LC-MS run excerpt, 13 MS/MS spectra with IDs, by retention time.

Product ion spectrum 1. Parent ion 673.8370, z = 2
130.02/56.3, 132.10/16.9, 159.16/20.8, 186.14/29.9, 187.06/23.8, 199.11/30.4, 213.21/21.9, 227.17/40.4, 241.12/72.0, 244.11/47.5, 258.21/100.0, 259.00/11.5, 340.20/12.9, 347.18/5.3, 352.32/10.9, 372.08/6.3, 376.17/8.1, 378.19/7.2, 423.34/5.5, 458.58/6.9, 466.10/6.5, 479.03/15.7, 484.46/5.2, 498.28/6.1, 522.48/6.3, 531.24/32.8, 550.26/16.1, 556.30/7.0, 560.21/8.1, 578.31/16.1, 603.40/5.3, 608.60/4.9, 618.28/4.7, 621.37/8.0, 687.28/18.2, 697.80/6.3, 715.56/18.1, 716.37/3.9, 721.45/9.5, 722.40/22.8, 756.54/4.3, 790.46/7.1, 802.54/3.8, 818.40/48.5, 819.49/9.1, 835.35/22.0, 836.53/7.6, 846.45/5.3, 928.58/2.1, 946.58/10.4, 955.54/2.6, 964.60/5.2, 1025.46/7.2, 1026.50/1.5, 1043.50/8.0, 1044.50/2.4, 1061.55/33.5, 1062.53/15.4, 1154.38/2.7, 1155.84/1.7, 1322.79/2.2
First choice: WVPEITHHCPK
Assignment confidence: 90%
Precursor neutral mass: 1345.659 Da
Peaks accounted for:
m/z 244.11: y2
m/z 347.18: y3
m/z 621.37: y5
m/z 722.40: y6
m/z 835.35: y7
m/z 964.60: y8
m/z 1061.55: y9
m/z 531.24: y9++
m/z 130.02: y1-NH3
m/z 227.17: y2-NH3
m/z 466.10: y4-H2O
m/z 603.40: y5-H2O
m/z 818.40: y7-NH3
m/z 946.58: y8-H2O
m/z 1043.50: y9-H2O
m/z 258.21: a2
m/z 819.49: y7-NH3 M+1
m/z 836.53: y7 M+1
m/z 1062.53: y9 M+1

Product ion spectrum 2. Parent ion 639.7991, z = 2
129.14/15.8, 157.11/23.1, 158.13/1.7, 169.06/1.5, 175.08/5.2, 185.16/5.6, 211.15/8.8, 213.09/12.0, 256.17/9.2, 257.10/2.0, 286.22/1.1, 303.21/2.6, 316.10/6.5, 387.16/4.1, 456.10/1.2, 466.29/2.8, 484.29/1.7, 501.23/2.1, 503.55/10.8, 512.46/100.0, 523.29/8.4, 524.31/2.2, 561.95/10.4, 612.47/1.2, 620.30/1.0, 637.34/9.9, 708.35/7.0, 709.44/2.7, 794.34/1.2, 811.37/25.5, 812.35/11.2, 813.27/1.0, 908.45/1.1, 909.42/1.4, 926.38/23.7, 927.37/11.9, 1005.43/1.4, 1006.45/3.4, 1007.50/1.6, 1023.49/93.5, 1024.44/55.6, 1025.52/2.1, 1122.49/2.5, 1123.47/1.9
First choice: GVVPDCANGYQR
Assignment confidence: 90%
Precursor neutral mass: 1277.584 Da
Peaks accounted for:
m/z 175.08: y1
m/z 303.21: y2
m/z 466.29: y3
m/z 523.29: y4
m/z 637.34: y5
m/z 708.35: y6
m/z 811.37: y7
m/z 926.38: y8
m/z 1023.49: y9
m/z 512.46: y9++
m/z 1122.49: y10
m/z 561.95: y10++
m/z 157.11: b2
m/z 256.17: b3
m/z 1005.43: y9-H2O
m/z 1006.45: y9-NH3
m/z 129.14: a2
m/z 524.31: y4 M+1
m/z 709.44: y6 M+1
m/z 812.35: y7 M+1
m/z 927.37: y8 M+1
m/z 1007.50: y9-NH3 M+1
m/z 1024.44: y9 M+1
m/z 1123.47: y10 M+1

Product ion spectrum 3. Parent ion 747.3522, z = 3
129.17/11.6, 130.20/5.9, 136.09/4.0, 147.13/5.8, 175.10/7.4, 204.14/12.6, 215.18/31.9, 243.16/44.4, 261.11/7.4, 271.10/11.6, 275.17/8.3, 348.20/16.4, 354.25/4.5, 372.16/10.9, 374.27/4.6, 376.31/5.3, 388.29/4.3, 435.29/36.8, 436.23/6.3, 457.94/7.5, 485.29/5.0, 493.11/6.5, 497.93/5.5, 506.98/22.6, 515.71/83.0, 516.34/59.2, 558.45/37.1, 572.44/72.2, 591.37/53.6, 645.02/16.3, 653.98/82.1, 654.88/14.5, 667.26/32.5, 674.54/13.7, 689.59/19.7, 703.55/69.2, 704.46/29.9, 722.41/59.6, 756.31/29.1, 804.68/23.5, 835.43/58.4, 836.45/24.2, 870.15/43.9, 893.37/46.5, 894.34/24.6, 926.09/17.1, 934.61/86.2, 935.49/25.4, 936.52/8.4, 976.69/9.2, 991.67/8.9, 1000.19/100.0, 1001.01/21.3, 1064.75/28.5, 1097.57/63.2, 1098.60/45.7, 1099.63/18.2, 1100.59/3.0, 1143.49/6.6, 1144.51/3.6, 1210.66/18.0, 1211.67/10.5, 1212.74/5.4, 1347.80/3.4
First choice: EELELEEVDLYRMNSQDK
Assignment confidence: 90%
PTMs: none | Chemical formula: C94H150N24O37S | Theoretical neutral mass: 2239.0314 Da | Share of listed intensity explained: 13% | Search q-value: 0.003 | Precursor neutral mass: 2239.035 Da
Peaks accounted for:
m/z 147.13: y1
m/z 591.37: y5
m/z 722.41: y6
m/z 870.15: y14++
m/z 991.67: y16++
m/z 129.17: y1-H2O
m/z 354.25: b3-H2O
m/z 372.16: b3 or y3-H2O
m/z 926.09: b15++ or y15-H2O++
m/z 136.09: immonium Y

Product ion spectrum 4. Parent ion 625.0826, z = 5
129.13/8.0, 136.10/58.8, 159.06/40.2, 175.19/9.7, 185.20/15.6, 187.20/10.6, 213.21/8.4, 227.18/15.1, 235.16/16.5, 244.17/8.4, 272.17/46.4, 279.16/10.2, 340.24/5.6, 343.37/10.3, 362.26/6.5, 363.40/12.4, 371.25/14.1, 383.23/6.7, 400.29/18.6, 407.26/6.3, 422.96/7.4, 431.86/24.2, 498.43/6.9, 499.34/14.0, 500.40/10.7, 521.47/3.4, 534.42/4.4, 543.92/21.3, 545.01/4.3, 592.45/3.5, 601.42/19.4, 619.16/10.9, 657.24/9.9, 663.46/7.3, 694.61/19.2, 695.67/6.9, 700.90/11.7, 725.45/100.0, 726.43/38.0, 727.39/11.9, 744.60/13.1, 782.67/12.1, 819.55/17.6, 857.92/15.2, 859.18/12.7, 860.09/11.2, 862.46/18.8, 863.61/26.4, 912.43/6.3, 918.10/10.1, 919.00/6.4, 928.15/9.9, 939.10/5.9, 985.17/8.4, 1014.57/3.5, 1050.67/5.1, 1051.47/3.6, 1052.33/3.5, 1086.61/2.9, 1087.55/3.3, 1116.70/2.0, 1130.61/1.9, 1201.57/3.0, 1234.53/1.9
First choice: TGLVYDQNMMNHCNLWDSHHPEVPQR
Assignment confidence: 90%
Precursor neutral mass: 3120.377 Da
Peaks accounted for:
m/z 175.19: y1
m/z 400.29: y3
m/z 499.34: y4
m/z 725.45: y6
m/z 363.40: y6++
m/z 862.46: y7
m/z 431.86: y7++
m/z 1086.61: y9
m/z 543.92: y9++
m/z 1201.57: y10
m/z 601.42: y10++
m/z 928.15: y15++
m/z 619.16: y15+++
m/z 985.17: y16++
m/z 657.24: y16+++
m/z 1050.67: y17++
m/z 700.90: y17+++
m/z 744.60: y18+++
m/z 782.67: y19+++
m/z 863.61: y21+++
m/z 918.10: y22+++
m/z 272.17: b3
m/z 371.25: b4
m/z 534.42: b5
m/z 383.23: y3-NH3
m/z 244.17: a3
m/z 136.10: immonium Y
m/z 726.43: y6 M+1

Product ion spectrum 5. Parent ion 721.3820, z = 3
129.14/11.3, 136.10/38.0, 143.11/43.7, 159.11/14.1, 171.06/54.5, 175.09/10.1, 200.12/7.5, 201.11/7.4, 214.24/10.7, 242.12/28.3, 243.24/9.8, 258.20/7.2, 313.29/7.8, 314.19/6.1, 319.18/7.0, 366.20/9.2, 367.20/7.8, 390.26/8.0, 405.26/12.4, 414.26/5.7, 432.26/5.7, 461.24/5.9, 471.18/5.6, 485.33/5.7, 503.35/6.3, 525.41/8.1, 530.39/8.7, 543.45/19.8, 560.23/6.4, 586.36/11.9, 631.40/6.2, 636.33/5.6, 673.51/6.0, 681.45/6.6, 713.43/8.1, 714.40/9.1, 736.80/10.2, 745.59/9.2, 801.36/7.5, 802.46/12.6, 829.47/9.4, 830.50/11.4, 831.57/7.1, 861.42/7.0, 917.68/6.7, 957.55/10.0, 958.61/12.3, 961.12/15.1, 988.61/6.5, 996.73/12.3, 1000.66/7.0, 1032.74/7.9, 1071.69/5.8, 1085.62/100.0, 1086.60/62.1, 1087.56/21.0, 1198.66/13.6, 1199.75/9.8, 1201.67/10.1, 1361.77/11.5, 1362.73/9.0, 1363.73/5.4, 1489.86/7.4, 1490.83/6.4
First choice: VAASCGAIQYIPTELDQVRK
Assignment confidence: 90%
Precursor neutral mass: 2161.124 Da
Peaks accounted for:
m/z 530.39: y4
m/z 988.61: y8
m/z 1085.62: y9
m/z 543.45: y9++
m/z 1198.66: y10
m/z 1361.77: y11
m/z 681.45: y11++
m/z 1489.86: y12
m/z 745.59: y12++
m/z 917.68: y16++
m/z 961.12: y17++
m/z 996.73: y18++
m/z 171.06: b2
m/z 242.12: b3
m/z 432.26: b5
m/z 560.23: b7
m/z 801.36: b9
m/z 129.14: y1-H2O
m/z 414.26: b5-H2O
m/z 471.18: b6-H2O
m/z 143.11: a2
m/z 461.24: a6
m/z 136.10: immonium Y
m/z 1086.60: y9 M+1
m/z 1199.75: y10 M+1
m/z 1362.73: y11 M+1
m/z 1490.83: y12 M+1

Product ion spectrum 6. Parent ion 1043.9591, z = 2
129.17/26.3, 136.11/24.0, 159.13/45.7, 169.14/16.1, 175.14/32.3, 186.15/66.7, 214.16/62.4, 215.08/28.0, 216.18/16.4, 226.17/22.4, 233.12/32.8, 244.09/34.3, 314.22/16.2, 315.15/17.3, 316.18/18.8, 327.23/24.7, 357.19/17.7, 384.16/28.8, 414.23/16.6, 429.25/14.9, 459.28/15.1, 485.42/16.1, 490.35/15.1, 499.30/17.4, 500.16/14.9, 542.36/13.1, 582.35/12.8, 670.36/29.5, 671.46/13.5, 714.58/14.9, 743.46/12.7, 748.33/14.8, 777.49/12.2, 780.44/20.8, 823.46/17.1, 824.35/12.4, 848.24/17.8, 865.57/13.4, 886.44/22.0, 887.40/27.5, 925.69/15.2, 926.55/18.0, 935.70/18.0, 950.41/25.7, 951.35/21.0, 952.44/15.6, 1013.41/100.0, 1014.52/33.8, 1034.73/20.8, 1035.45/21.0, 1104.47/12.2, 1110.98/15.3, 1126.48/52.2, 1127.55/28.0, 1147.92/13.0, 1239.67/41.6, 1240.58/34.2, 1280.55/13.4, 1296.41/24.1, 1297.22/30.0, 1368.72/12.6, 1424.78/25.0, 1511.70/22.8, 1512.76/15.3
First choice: MTVDESGQLISCSMDDTVR
Assignment confidence: 90%
Precursor neutral mass: 2085.904 Da
Peaks accounted for:
m/z 175.14: y1
m/z 490.35: y4
m/z 823.46: y7
m/z 1013.41: y9
m/z 1126.48: y10
m/z 1239.67: y11
m/z 1424.78: y13
m/z 1511.70: y14
m/z 233.12: b2
m/z 848.24: b8
m/z 357.19: y3-H2O
m/z 314.22: b3-H2O
m/z 429.25: b4-H2O
m/z 1014.52: y9 M+1
m/z 1127.55: y10 M+1
m/z 1240.58: y11 M+1
m/z 1512.76: y14 M+1

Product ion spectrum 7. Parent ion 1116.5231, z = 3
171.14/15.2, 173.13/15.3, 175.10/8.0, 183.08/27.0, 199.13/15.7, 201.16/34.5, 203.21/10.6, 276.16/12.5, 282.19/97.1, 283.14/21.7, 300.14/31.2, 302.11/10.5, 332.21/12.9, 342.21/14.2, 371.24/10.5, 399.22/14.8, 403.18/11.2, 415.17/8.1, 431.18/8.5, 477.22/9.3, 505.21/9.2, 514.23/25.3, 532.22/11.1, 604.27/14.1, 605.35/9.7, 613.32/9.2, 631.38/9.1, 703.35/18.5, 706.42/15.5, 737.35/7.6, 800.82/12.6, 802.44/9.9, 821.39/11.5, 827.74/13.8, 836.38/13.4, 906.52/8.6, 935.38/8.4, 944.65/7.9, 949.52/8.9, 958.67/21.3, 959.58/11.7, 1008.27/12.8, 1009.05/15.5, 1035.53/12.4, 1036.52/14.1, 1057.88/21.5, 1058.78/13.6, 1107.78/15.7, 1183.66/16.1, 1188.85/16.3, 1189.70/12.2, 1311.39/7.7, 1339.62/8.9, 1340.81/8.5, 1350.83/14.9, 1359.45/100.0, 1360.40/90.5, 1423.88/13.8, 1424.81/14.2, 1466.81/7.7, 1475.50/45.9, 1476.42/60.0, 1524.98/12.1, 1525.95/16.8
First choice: VTVVCEPEDYVVVSTEMQSSESKDTSLETR
Assignment confidence: 90%
Precursor neutral mass: 3346.547 Da
Peaks accounted for:
m/z 175.10: y1
m/z 276.16: y2
m/z 203.21: y3++
m/z 706.42: y6
m/z 821.39: y7
m/z 949.52: y8
m/z 1036.52: y9
m/z 1339.62: y12
m/z 958.67: y17++
m/z 1008.27: y18++
m/z 1057.88: y19++
m/z 1188.85: y21++
m/z 1359.45: y24++
m/z 1423.88: y25++
m/z 1475.50: y26++
m/z 1524.98: y27++
m/z 201.16: b2
m/z 300.14: b3
m/z 399.22: b4
m/z 631.38: b6
m/z 183.08: b2-H2O
m/z 282.19: b3-H2O
m/z 613.32: b6-H2O
m/z 173.13: a2
m/z 371.24: a4
m/z 944.65: a9
m/z 1340.81: y12 M+1

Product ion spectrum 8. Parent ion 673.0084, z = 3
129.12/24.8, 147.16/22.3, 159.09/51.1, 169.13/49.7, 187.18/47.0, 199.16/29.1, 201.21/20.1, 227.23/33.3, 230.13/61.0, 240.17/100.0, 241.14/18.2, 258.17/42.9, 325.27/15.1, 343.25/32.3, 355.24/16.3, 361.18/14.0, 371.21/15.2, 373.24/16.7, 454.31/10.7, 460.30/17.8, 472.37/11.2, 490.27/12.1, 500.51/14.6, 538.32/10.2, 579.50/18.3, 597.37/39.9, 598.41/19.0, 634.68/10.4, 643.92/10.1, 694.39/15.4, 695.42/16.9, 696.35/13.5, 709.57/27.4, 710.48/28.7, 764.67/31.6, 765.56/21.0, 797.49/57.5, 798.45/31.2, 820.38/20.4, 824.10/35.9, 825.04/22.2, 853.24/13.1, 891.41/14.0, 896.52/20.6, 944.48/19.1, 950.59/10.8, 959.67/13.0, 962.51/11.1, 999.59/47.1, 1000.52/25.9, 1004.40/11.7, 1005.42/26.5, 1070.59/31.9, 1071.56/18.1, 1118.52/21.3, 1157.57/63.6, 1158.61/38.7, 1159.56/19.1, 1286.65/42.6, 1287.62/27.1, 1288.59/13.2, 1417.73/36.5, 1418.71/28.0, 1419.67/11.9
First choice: VSALTQMESACVSIHEALK
Assignment confidence: 90%
Precursor neutral mass: 2016.003 Da
Peaks accounted for:
m/z 147.16: y1
m/z 460.30: y4
m/z 597.37: y5
m/z 710.48: y6
m/z 797.49: y7
m/z 896.52: y8
m/z 999.59: y9
m/z 500.51: y9++
m/z 1070.59: y10
m/z 1157.57: y11
m/z 579.50: y11++
m/z 1286.65: y12
m/z 643.92: y12++
m/z 1417.73: y13
m/z 709.57: y13++
m/z 824.10: y15++
m/z 959.67: y18++
m/z 187.18: b2
m/z 258.17: b3
m/z 371.21: b4
m/z 472.37: b5
m/z 129.12: y1-H2O
m/z 950.59: y18-H2O++
m/z 169.13: b2-H2O
m/z 240.17: b3-H2O
m/z 454.31: b5-H2O
m/z 159.09: a2
m/z 230.13: a3
m/z 343.25: a4
m/z 598.41: y5 M+1
m/z 798.45: y7 M+1
m/z 1071.56: y10 M+1
m/z 1158.61: y11 M+1
m/z 1287.62: y12 M+1
m/z 1418.71: y13 M+1

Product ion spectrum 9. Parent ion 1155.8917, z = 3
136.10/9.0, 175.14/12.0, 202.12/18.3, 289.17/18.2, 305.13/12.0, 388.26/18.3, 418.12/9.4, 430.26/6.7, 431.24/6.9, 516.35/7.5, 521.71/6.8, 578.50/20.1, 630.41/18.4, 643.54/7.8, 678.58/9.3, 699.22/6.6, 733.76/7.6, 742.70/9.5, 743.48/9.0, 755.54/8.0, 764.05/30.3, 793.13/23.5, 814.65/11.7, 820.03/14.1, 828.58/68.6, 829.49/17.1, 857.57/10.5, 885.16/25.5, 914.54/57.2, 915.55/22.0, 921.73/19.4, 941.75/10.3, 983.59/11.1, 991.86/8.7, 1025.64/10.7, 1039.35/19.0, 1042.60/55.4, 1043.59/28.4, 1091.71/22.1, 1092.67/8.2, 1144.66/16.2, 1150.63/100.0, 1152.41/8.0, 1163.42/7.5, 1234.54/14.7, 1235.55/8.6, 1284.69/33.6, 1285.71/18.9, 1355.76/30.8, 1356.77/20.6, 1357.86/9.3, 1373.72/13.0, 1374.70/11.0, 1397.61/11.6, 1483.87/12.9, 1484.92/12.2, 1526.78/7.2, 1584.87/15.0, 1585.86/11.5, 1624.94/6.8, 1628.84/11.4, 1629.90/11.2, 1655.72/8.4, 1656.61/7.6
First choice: NSCISEEERDAYEELLTQAEIQGNINKVNR
Assignment confidence: 90%
Precursor neutral mass: 3464.653 Da
Peaks accounted for:
m/z 175.14: y1
m/z 289.17: y2
m/z 388.26: y3
m/z 516.35: y4
m/z 630.41: y5
m/z 743.48: y6
m/z 857.57: y7
m/z 914.54: y8
m/z 1042.60: y9
m/z 521.71: y9++
m/z 578.50: y10++
m/z 1284.69: y11
m/z 1355.76: y12
m/z 678.58: y12++
m/z 1483.87: y13
m/z 742.70: y13++
m/z 1584.87: y14
m/z 793.13: y14++
m/z 1152.41: y20++
m/z 202.12: b2
m/z 305.13: b3
m/z 418.12: b4
m/z 1163.42: b10
m/z 1234.54: b11
m/z 1397.61: b12
m/z 699.22: b12++
m/z 1526.78: b13
m/z 764.05: b13++
m/z 1655.72: b14
m/z 828.58: b14++
m/z 885.16: b15++
m/z 941.75: b16++
m/z 991.86: b17++
m/z 1091.71: b19++
m/z 1025.64: y9-NH3
m/z 136.10: immonium Y
m/z 915.55: y8 M+1
m/z 1043.59: y9 M+1
m/z 1235.55: b11 M+1
m/z 1285.71: y11 M+1
m/z 1356.77: y12 M+1
m/z 1484.92: y13 M+1
m/z 1585.86: y14 M+1
m/z 1656.61: b14 M+1

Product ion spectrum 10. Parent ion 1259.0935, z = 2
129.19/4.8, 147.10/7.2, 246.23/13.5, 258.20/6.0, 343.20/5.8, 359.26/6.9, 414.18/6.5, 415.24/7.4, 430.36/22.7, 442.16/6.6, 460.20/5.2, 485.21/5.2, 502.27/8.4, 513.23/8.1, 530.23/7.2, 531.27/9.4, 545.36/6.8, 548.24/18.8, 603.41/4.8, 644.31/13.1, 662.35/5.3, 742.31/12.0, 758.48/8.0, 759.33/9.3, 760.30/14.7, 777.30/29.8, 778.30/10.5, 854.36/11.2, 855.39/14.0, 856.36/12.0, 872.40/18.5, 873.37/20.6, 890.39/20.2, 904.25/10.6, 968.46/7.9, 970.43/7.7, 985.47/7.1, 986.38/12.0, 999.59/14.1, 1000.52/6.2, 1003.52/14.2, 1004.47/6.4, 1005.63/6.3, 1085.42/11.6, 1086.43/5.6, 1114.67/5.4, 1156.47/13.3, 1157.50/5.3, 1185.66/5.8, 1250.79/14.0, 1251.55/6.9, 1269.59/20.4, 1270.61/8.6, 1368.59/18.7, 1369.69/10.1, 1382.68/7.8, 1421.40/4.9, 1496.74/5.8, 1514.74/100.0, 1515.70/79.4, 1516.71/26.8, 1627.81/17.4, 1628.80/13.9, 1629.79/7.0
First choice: SSTSNANDIIPECADKYYDALVK
Assignment confidence: 90%
Precursor neutral mass: 2516.172 Da
Peaks accounted for:
m/z 246.23: y2
m/z 359.26: y3
m/z 430.36: y4
m/z 545.36: y5
m/z 999.59: y8
m/z 1114.67: y9
m/z 1185.66: y10
m/z 1514.74: y13
m/z 1627.81: y14
m/z 548.24: b6
m/z 662.35: b7
m/z 777.30: b8
m/z 890.39: b9
m/z 1003.52: b10
m/z 129.19: y1-H2O
m/z 854.36: y7-NH3
m/z 1496.74: y13-H2O
m/z 258.20: b3-H2O
m/z 460.20: b5-NH3
m/z 530.23: b6-H2O
m/z 531.27: b6-NH3
m/z 644.31: b7-H2O
m/z 759.33: b8-H2O
m/z 760.30: b8-NH3
m/z 872.40: b9-H2O
m/z 873.37: b9-NH3
m/z 986.38: b10-NH3
m/z 778.30: b8 M+1
m/z 1000.52: y8 M+1
m/z 1004.47: b10 M+1
m/z 1515.70: y13 M+1
m/z 1628.80: y14 M+1

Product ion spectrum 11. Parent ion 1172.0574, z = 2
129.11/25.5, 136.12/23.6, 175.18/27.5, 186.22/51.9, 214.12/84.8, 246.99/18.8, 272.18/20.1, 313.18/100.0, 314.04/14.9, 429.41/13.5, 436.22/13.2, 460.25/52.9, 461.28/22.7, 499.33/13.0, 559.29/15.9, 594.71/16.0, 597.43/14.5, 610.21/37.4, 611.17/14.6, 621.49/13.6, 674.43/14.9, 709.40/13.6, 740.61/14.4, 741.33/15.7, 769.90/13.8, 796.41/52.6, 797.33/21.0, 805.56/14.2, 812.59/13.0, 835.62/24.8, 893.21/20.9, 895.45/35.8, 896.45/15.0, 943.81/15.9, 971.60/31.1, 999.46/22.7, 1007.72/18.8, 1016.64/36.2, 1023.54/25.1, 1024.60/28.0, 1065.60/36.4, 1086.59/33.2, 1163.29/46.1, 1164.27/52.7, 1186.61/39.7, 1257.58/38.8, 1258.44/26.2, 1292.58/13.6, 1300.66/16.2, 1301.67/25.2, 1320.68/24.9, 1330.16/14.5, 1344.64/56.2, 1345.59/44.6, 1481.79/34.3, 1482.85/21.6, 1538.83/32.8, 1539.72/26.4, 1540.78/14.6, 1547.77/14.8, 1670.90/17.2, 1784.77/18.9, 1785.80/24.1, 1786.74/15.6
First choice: NVVFVDMGHSAYQVSVCAFNR
Assignment confidence: 90%
Precursor neutral mass: 2342.100 Da
Peaks accounted for:
m/z 175.18: y1
m/z 436.22: y3
m/z 610.21: y5
m/z 709.40: y6
m/z 796.41: y7
m/z 895.45: y8
m/z 1023.54: y9
m/z 1186.61: y10
m/z 1257.58: y11
m/z 1344.64: y12
m/z 1481.79: y13
m/z 741.33: y13++
m/z 1538.83: y14
m/z 769.90: y14++
m/z 835.62: y15++
m/z 1784.77: y16
m/z 893.21: y16++
m/z 1065.60: y19++
m/z 214.12: b2
m/z 313.18: b3
m/z 460.25: b4
m/z 559.29: b5
m/z 674.43: b6
m/z 805.56: b7
m/z 999.46: b9
m/z 1086.59: b10
m/z 1320.68: b12
m/z 1547.77: b14
m/z 272.18: y2-NH3
m/z 186.22: a2
m/z 1292.58: a12
m/z 1163.29: parent-H2O++
m/z 136.12: immonium Y
m/z 461.28: b4 M+1
m/z 611.17: y5 M+1
m/z 797.33: y7 M+1
m/z 896.45: y8 M+1
m/z 1258.44: y11 M+1
m/z 1345.59: y12 M+1
m/z 1482.85: y13 M+1
m/z 1539.72: y14 M+1
m/z 1785.80: y16 M+1

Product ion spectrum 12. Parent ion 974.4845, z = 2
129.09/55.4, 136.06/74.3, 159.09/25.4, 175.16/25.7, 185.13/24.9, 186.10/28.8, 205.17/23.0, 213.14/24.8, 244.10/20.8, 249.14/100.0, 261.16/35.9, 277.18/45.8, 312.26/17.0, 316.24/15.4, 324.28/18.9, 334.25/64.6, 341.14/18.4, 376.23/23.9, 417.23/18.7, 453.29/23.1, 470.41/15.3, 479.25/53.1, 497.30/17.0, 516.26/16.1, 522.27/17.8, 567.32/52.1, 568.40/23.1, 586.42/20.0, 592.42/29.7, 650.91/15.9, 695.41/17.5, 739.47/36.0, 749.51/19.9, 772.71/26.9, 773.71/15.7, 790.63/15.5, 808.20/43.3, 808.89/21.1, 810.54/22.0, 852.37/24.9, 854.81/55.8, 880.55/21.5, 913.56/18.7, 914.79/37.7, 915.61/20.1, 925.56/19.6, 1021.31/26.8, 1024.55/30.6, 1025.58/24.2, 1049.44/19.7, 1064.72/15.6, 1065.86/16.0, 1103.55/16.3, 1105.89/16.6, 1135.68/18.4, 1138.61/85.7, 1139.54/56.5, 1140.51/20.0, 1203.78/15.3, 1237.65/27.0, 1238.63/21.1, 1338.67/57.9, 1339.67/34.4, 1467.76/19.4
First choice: YIGFETVNGDIFICTQK
Assignment confidence: 90%
Precursor neutral mass: 1946.954 Da
Peaks accounted for:
m/z 376.23: y3
m/z 479.25: y4
m/z 592.42: y5
m/z 739.47: y6
m/z 852.37: y7
m/z 1024.55: y9
m/z 1138.61: y10
m/z 1237.65: y11
m/z 1338.67: y12
m/z 1467.76: y13
m/z 808.20: y14++
m/z 277.18: b2
m/z 334.25: b3
m/z 810.54: b7
m/z 129.09: y1-H2O
m/z 316.24: b3-H2O
m/z 249.14: a2
m/z 453.29: a4
m/z 1025.58: y9 M+1
m/z 1139.54: y10 M+1
m/z 1238.63: y11 M+1
m/z 1339.67: y12 M+1

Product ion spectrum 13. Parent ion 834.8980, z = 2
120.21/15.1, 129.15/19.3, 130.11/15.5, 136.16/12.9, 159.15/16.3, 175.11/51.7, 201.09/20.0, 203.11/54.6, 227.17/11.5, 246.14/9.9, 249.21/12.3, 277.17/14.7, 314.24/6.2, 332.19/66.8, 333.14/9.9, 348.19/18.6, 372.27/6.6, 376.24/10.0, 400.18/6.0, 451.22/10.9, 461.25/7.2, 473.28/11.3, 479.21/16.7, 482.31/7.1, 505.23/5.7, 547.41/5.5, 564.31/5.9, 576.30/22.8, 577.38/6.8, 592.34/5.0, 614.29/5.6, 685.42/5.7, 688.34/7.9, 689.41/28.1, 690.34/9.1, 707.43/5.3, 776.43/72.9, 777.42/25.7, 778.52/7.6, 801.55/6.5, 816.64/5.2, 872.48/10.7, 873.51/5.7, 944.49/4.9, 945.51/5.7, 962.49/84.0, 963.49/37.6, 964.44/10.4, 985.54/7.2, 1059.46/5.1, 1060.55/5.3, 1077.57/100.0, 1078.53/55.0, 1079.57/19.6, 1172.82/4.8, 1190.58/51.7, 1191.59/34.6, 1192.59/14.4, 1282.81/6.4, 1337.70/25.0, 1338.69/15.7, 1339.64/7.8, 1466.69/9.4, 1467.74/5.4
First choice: MAEFLDWSLCNLAR
Assignment confidence: 90%
Precursor neutral mass: 1667.781 Da
Peaks accounted for:
m/z 246.14: y2
m/z 473.28: y4
m/z 576.30: y5
m/z 689.41: y6
m/z 776.43: y7
m/z 962.49: y8
m/z 1077.57: y9
m/z 1190.58: y10
m/z 1337.70: y11
m/z 1466.69: y12
m/z 203.11: b2
m/z 332.19: b3
m/z 479.21: b4
m/z 592.34: b5
m/z 707.43: b6
m/z 944.49: y8-H2O
m/z 945.51: y8-NH3
m/z 1059.46: y9-H2O
m/z 1060.55: y9-NH3
m/z 314.24: b3-H2O
m/z 461.25: b4-H2O
m/z 451.22: a4
m/z 564.31: a5
m/z 175.11: y1 or a2
m/z 120.21: immonium F
m/z 159.15: immonium W
m/z 577.38: y5 M+1
m/z 690.34: y6 M+1
m/z 777.42: y7 M+1
m/z 963.49: y8 M+1
m/z 1078.53: y9 M+1
m/z 1191.59: y10 M+1
m/z 1338.69: y11 M+1
m/z 1467.74: y12 M+1

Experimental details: Sample from Homo sapiens. The study asks whether the two splice isoforms of CDC42, the ubiquitous (CDC42u) and the brain isoform (CDC42b), bind different partners. GFP-tagged constitutively active forms of each isoform, and a GFP-only control, were expressed in HEK cells and pulled down with GFP-Trap beads. Co-precipitated proteins were identified by LC-MS/MS with 4 replicates per condition. Conditions of this sample: strain: HEK; material: cell lysate; extract: GFP-Trap immunoprecipitation, on-bead trypsin/LysC digest; time: 2 days after transfection. Protein digestion was performed with trypsin. Fragmentation by HCD; spectra measured on Orbitrap Fusion. Fragment masses are of low resolution, good to about 0.5 m/z.